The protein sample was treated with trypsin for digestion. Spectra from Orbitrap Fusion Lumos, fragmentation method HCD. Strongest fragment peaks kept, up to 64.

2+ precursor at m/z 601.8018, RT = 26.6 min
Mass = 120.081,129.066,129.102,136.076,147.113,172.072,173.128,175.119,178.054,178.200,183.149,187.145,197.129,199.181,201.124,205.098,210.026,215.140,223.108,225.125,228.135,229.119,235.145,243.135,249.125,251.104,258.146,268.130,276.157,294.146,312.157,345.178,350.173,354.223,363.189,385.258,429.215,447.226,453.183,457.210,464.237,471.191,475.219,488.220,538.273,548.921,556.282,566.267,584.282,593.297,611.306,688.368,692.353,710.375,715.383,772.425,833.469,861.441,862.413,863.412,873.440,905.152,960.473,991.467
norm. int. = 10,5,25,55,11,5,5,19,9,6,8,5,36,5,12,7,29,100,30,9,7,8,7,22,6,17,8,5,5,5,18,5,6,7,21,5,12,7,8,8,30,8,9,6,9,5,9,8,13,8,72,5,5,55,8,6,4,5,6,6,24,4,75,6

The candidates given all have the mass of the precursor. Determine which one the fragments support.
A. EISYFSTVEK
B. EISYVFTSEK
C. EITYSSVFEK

B = EISYVFTSEK. b and y ion matches: 6 for A, 9 for B and 4 for C.

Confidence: confident
Fragment ions:
  120.081 immonium F
  129.102 y1-H2O
  136.076 immonium Y
  147.113 y1
  173.128 internal-IS-CO
  201.124 internal-IS
  215.140 a2
  223.108 internal-SY-CO
  225.125 b2-H2O
  243.135 b2
  249.125 internal-FT
  251.104 internal-SY
  258.146 y2-H2O
  276.157 y2
  312.157 b3-H2O
  345.178 y3-H2O
  350.173 internal-SYV
  363.189 y3
  464.237 y4
  475.219 b4-H2O
  611.306 y5
  710.375 y6
  873.440 y7
  960.473 y8